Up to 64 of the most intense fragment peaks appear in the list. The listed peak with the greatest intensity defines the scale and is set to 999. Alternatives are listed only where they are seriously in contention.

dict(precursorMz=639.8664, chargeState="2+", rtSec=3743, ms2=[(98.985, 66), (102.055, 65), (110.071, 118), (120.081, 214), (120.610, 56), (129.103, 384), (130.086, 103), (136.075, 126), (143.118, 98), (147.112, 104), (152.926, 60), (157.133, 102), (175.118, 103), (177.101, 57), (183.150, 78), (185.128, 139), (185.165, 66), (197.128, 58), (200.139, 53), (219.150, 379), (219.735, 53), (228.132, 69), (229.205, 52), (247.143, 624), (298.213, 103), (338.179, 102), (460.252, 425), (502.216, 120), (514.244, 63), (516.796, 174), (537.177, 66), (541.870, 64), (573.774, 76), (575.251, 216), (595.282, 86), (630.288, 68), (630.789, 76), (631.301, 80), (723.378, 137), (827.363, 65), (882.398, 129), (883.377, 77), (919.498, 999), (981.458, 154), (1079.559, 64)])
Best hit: FVIPVKQEYR 0.99
Modified residues: none | Theoretical neutral mass: 1277.7132 Da | Mass error: +3.9 ppm | Matched intensity: 53% | Cleavages seen: 6 of 9 | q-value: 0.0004 | Source protein: Endonuclease MutS2 (mutS2, A0ABM5LZK9) | Taxon: Bacillus atrophaeus | Measured neutral mass: 1277.718 Da | Residues whose order the peaks leave open: F1-V2, P4-V5, Q7-E8
Fragment ions:
y7+	919.498
b2+	247.143
y7++	460.252
a2+	219.150
immonium F	120.081
y8++	516.796
y5+	723.378
immonium Y	136.075
y1+	175.118
y2+	338.179
y4+	595.282
immonium E	102.055
PV internal	197.128

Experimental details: The sample was obtained from Bacillus atrophaeus ATCC 9372. Sample conditions: strain: ATCC 9372; material: spores; extract: SDS-PAGE single band, trypsin digest. Digestion: trypsin. Acquisition instrument: Q Exactive HF.